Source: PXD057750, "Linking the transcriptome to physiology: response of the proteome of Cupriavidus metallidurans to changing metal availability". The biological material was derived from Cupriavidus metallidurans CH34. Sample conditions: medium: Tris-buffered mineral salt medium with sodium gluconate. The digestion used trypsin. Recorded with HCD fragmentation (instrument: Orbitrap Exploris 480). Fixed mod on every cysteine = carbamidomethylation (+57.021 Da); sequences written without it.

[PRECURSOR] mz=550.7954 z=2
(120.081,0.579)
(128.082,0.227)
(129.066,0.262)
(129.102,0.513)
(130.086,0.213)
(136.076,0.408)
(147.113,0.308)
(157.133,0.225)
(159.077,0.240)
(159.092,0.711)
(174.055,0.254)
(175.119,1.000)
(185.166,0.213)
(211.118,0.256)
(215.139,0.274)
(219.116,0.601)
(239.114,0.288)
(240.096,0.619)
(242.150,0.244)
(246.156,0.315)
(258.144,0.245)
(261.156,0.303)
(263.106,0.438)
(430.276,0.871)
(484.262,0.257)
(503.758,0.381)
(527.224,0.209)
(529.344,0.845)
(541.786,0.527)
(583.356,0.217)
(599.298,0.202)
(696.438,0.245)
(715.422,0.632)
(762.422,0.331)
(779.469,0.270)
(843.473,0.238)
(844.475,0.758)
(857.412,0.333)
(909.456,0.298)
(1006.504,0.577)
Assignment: QQEWVALAR (99%)
Modifications: none
Elemental formula: C49H77N15O14
Precursor error: -1.1 ppm
Intensity explained: 36%
Bonds covered: 5 of 8
Protein's organism: Cupriavidus metallidurans
Measured neutral mass: 1099.576 Da
Order taken from the database: Q1-E3, A6-L7
Annotation: y1 at 175.119; y4 at 430.276; y5 at 529.344; immonium W at 159.092; y6 at 715.422; b2-NH3 at 240.096; parent-H2O++ at 541.786; y2 at 246.156; b2-H2O at 239.114